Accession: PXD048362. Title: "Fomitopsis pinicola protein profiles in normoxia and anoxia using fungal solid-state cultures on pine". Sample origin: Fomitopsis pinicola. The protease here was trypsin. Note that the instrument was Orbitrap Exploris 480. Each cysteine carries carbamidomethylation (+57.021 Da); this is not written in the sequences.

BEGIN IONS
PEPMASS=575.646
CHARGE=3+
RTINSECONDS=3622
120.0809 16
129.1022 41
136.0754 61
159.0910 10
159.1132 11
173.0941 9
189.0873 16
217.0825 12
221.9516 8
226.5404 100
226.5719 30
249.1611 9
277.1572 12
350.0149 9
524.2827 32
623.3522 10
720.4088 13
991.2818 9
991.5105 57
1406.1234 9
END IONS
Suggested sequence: DTYILKPSSPVTFTR [highly likely]
Modifications: none
Molecular formula: C79H125N19O24
Monoisotopic mass: 1723.9145 Da
Explained intensity: 38%
Backbone bonds with an ion: 4 of 14
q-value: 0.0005
Protein match: Endoplasmic reticulum Ca-transporting P-type ATPase (FOMPIDRAFT_162650, S8E5Z6)
Location: 132-146
Neutral mass: 1723.916 Da
Stretches of unproven order: D1-T2, Y3-S9, T12-R15
Assignments: 120.0809: Imm-F, 136.0754: Imm-Y, 189.0873: a2, 217.0825: b2, 249.1611: internal YI-CO, 277.1572: internal YI, 524.2827: y4, 623.3522: y5, 720.4088: y6